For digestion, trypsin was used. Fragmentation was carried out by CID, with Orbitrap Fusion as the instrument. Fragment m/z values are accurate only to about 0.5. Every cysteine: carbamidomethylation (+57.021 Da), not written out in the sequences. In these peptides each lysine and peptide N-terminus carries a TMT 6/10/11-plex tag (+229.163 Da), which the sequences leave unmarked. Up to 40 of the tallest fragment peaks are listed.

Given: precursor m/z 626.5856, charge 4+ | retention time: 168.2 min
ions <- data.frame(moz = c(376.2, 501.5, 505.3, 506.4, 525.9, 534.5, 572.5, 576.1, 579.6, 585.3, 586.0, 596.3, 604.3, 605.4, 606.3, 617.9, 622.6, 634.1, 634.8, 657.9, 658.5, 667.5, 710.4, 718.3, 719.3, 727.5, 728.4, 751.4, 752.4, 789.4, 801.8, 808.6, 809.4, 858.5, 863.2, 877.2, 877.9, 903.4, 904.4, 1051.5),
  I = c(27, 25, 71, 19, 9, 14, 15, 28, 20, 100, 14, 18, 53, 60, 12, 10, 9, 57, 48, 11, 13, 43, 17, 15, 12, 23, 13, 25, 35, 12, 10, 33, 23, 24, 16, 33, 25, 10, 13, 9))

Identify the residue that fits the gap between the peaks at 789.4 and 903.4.
The difference is 114.0, which corresponds to asparagine (N), residue mass 114.0.

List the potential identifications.
YPDLANFWHELHFVEK
Match probability: 99%
Runners-up: none found

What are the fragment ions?
376.2,y1
505.3,y2
604.3,y3
751.4,y4
501.5,y6^2
634.8,y8^2
727.5,y9^2
534.5,y10^3
572.5,y11^3
605.4,b3
718.3,b4
789.4,b5
903.4,b6
808.6,b11^2
877.2,b12^2
585.3,b12^3
506.4,y2+i
606.3,b3+i

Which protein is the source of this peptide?
Formin-like protein 3 (FMNL3, Q8IVF7), residues 820 to 835.

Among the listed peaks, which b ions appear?
b3, b4, b5, b6, b11 and b12.

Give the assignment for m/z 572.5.
m/z 572.5 represents y11^3, namely the last 11 residues (NFWHELHFVEK), charge 3+.

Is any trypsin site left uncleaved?
None were missed.